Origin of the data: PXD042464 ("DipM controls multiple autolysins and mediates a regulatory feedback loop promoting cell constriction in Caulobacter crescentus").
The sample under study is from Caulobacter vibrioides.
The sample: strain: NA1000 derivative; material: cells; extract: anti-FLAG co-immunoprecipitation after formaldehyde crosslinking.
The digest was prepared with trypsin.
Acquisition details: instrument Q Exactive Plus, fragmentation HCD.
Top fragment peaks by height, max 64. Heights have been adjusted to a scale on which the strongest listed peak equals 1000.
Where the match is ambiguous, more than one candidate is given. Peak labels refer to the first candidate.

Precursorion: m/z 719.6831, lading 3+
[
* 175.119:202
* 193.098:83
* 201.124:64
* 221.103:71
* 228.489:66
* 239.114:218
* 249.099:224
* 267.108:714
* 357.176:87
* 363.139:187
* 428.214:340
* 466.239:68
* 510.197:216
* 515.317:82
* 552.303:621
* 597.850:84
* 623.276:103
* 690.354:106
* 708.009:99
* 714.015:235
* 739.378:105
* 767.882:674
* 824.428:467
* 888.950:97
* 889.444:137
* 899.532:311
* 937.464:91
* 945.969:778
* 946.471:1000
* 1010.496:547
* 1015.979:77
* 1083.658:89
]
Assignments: y1 +R (175.119), y6 (690.354), y10^2 (552.303), y14^2 (739.378), y15^2 +G (767.882), y16^2 +I (824.428), y17^2 +E (888.950), y18^2 +N (945.969), y19^2 +E (1010.496), b2 +HE (267.108), b4 +NE (510.197), b5 +I (623.276), y18-NH3^2 (937.464), b2-H2O (249.099), b3-H2O (363.139), a2 (239.114), p-NH3^3 (714.015), y17^2+i (889.444), y18^2+i (946.471)
Best candidate: HENEIGGTTDVASRPEFAAR - very likely, 90%
Monoisotopic mass: 2156.0247 Da | Share of listed intensity explained: 82% | Backbone bonds with an ion: 9 of 19 | From protein: glycerophosphodiester phosphodiesterase (CCNA_03381, A0A0H3CC62) | Residues: 77-96 | Species: Caulobacter vibrioides | Neutral mass: 2156.027 Da
Probably mixed in: DLQAIAGQKPVATK (2+), giving b3 (357.176), b4 (428.214), y5 (515.317), y9 (899.532), y11 (1083.658)